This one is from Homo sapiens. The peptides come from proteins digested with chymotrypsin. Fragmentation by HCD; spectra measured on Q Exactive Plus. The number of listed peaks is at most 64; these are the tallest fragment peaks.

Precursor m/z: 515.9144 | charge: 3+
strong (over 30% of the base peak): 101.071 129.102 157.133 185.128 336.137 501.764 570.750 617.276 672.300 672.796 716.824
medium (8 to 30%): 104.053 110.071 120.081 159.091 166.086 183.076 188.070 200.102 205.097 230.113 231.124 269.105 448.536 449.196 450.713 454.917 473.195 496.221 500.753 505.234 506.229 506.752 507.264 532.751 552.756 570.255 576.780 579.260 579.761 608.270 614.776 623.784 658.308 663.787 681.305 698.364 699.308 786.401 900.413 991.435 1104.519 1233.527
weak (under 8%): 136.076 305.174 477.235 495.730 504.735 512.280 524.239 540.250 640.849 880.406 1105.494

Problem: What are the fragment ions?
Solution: 205.10 y1+ +W, 336.14 y2+ +M, 473.20 y3+ +H, 658.31 y5+ +GK, 786.40 y6+ +K, 524.24 y8++ +C[Carbamidomethyl]T, 552.76 y9++ +G, 617.28 y10++ +E, 681.31 y11++ +Q, 716.82 y12++ +A, 185.13 b2+ +LA, 608.27 y10-H2O++, 672.30 y11-H2O++, 672.80 y11-NH3++, 157.13 a2+, 200.10 internal-AQ, 269.11 internal-HM, 101.07 Imm-Q, 104.05 Imm-M, 110.07 Imm-H, 159.09 Imm-W

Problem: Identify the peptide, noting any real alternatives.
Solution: LAQEGC[Carbamidomethyl]TKGKHMW
Est. probability: 99%

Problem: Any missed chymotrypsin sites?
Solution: The sequence shows 1: after L1.

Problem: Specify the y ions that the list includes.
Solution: y1, y2, y3, y5, y6, y8, y9, y10, y11 and y12.

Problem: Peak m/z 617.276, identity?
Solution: The peak at m/z 617.276 is assigned to y10++, which represents the last 10 residues (EGCTKGKHMW), charge 2+.

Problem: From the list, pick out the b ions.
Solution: b2.